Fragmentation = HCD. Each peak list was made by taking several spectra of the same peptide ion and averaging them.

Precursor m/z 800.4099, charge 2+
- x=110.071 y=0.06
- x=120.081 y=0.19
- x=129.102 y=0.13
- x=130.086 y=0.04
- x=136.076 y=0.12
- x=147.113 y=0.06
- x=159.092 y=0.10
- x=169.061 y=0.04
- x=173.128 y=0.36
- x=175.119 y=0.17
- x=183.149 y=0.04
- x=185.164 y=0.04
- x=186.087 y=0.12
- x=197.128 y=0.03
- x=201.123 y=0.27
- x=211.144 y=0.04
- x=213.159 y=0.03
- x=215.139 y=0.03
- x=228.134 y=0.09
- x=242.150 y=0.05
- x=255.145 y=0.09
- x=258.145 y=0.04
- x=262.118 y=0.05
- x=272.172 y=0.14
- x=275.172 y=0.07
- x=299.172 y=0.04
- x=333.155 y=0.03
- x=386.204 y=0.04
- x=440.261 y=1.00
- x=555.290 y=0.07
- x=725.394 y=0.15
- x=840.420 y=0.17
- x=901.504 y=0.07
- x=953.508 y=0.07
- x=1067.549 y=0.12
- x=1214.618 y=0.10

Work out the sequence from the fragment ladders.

The precursor has m/z 800.4099 and charge 2+, which gives a neutral mass of 1598.805 Da.

Beginning at water plus a proton (19.018), read the y ions from the C-terminus:
y1 175.119: +156.101 = R
y2 272.172: +97.053 = P
y4 440.261: +168.089 = tentatively A + P, order unknown
y5 555.290: +115.029 = tentatively D
y7 725.394: +170.104 = tentatively A + V, or G + L/I, order unknown
y8 840.420: +115.026 = D
y9 953.508: +113.088 = L/I
y10 1067.549: +114.041 = N
y11 1214.618: +147.069 = F
Going from the last y ion to the whole peptide (MH+): 385.19 = an unresolved gap

b ions, from the N-terminus, starting at a proton (1.007):
b2 201.123: +200.116 = tentatively L/I + S, or T + V, order unknown
b3 258.145: +57.022 = G
b4 386.204: +128.059 = Q

Putting the steps together: <200.116>GQFNLD<170.104><115.029><168.089>PR. This is not a full sequence. Any L could be I.

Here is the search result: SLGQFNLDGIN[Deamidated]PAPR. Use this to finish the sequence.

- SL: calculated 200.116, observed 200.116
- GI: calculated 170.106, observed 170.104
- N[Deamidated]: calculated 115.027, observed 115.029
- PA: calculated 168.090, observed 168.089
Whole peptide: calculated 1598.805 Da, measured 1598.805.

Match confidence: 99%
Fragment matches: y4 at 440.261, a2 at 173.128, b2 at 201.123, immonium F at 120.081, y1 at 175.119, y8 at 840.420, y7 at 725.394, y2 at 272.172, internal-GQ at 186.087, y10 at 1067.549, y11 at 1214.618, y2-17 at 255.145, internal-NL at 228.134, y9 at 953.508, y5 at 555.290, internal-FN at 262.118, internal-LGQ at 299.172, b3 at 258.145, b4 at 386.204, internal-GQF at 333.155